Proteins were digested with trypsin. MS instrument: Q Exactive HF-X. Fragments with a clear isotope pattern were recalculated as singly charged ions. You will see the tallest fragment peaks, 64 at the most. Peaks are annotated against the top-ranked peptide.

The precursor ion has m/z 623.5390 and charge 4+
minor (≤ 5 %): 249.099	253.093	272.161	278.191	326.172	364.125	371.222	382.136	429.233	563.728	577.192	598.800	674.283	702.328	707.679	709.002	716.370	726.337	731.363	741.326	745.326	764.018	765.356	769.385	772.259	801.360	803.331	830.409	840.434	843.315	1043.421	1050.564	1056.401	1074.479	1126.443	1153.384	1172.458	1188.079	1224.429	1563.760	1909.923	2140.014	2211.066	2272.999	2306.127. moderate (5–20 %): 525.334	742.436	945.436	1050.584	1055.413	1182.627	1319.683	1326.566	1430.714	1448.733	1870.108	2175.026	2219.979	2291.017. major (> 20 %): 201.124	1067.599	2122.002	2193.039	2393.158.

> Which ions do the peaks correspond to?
[(278.191, "y2+ +PR[Label:13C(6)]"), (742.436, "y6+"), (429.233, "y7++ +D"), (1067.599, "y9+ +PL"), (1182.627, "y10+ +D"), (1319.683, "y11+ +H"), (1448.733, "y12+ +E"), (1563.760, "y13+ +D"), (2219.979, "y18+"), (2291.017, "y19+ +A"), (201.124, "b2+ +SL"), (272.161, "b3+ +A"), (1043.421, "b9+"), (1172.458, "b10+ +E"), (840.434, "y7-NH3+"), (1050.564, "y9-NH3+"), (1430.714, "y12-H2O+"), (1909.923, "y16-H3PO4+"), (2122.002, "y18-H3PO4+"), (2193.039, "y19-H3PO4+"), (2272.999, "y19-H2O+"), (2306.127, "y20-H3PO4+"), (830.409, "b8-H3PO4+"), (945.436, "b9-H3PO4+"), (1074.479, "b10-H3PO4+"), (1326.566, "b12-H3PO4+"), (253.093, "int. HD"), (326.172, "int. DPL"), (364.125, "int. DEH-H2O"), (382.136, "int. DEH"), (772.259, "int. PDR[Label:13C(6)]S[Phospho]DD")]

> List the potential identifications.
SLAPDR[Label:13C(6)]S[Phospho]DDEHDPLDNTSR[Label:13C(6)]PR[Label:13C(6)], very high

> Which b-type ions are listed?
b2, b3, b9 and b10.